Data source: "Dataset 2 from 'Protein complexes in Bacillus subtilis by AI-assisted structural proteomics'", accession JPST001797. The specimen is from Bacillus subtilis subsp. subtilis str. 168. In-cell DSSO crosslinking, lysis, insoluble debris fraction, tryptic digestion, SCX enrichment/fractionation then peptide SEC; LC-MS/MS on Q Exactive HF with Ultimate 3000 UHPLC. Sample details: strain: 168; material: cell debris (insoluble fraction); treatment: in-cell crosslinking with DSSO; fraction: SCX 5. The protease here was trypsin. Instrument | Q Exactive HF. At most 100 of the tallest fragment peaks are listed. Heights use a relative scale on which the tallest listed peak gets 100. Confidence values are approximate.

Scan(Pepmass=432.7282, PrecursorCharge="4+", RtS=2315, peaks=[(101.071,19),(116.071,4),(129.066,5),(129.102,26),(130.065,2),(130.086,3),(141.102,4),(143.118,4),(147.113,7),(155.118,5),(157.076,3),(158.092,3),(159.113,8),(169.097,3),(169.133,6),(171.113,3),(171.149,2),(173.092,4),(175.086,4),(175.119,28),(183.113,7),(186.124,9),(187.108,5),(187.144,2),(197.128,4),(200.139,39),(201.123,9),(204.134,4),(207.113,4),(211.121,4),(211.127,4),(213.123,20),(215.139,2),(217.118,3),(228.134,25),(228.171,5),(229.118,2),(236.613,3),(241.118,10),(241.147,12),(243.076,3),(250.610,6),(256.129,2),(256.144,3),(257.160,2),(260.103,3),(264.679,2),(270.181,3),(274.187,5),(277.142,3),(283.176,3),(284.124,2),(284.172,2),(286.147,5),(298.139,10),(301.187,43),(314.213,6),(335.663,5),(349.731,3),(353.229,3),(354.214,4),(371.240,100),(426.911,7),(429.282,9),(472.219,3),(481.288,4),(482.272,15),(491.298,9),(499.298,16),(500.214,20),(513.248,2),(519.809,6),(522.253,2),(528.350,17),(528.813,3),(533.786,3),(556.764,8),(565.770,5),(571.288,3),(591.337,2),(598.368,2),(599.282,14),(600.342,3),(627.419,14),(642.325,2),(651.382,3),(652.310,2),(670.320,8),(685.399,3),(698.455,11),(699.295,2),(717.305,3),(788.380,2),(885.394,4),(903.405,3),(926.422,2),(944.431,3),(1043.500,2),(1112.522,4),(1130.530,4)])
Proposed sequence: NLDDGKVDSVSVQPVR
Confidence: firm, 99%
PTMs: none
Calculated mass: 1726.8850 Da
Bonds covered: 8 of 15
Source protein: ATP-dependent zinc metalloprotease FtsH (ftsH, P37476)
Neutral mass: 1726.884 Da
Peaks accounted for:
- y3, 371.240
- a2, 200.139
- y1, 175.119
- b2, 228.134
- imm Q, 101.071
- y4, 499.298
- y4-NH3, 482.272
- y3++, 186.124
- b11-H2O++, 556.764
- b11++, 565.770
- y2, 274.187
- b11, 1130.530
- y3-NH3, 354.214
- b11-H2O, 1112.522
- y4-H2O, 481.288
- y3-H2O, 353.229
- y6, 685.399
- b9, 944.431
- y1-NH3, 158.092
- b10-H2O++, 513.248
- y2-NH3, 257.160
- b10++, 522.253
- b9-H2O, 926.422
- y5, 598.368
- b10, 1043.500